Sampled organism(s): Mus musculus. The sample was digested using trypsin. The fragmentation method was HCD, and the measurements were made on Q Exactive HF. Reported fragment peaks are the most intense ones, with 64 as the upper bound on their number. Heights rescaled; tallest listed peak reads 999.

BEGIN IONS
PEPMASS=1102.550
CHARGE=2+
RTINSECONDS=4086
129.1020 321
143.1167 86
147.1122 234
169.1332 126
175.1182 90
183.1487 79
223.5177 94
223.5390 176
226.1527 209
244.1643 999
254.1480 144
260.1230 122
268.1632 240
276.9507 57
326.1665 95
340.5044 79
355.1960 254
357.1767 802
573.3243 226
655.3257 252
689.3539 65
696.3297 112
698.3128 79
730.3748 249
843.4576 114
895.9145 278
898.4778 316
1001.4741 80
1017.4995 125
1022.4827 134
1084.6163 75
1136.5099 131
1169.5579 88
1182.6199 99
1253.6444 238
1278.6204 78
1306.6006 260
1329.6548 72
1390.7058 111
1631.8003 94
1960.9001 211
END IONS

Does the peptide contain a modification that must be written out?
The answer is no.

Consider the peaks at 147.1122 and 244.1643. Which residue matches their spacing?
Spacing 97.0521 -> proline (P), residue mass 97.0528.

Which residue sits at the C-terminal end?
K (lysine).

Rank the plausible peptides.
GLPVGMQMHAFHPIDSLEPK (confidence 99%)

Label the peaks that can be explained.
147.1122 (y1) | 244.1643 (y2) | 573.3243 (y5) | 898.4778 (y8) | 1182.6199 (y10) | 1253.6444 (y11) | 1390.7058 (y12) | 1017.4995 (y18 2+) | 268.1632 (b3) | 1022.4827 (b10) | 1169.5579 (b11) | 1306.6006 (b12) | 1631.8003 (b15) | 129.1020 (y1-H2O) | 226.1527 (y2-H2O) | 355.1960 (y3-H2O) | 143.1167 (a2) | 1278.6204 (a12) | 254.1480 (internal PVG) | 655.3257 (internal PIDSLE)

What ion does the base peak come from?
m/z 244.1643 is y2: the last 2 residues (PK), charge 1+.

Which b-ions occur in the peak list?
b3, b10, b11, b12 and b15.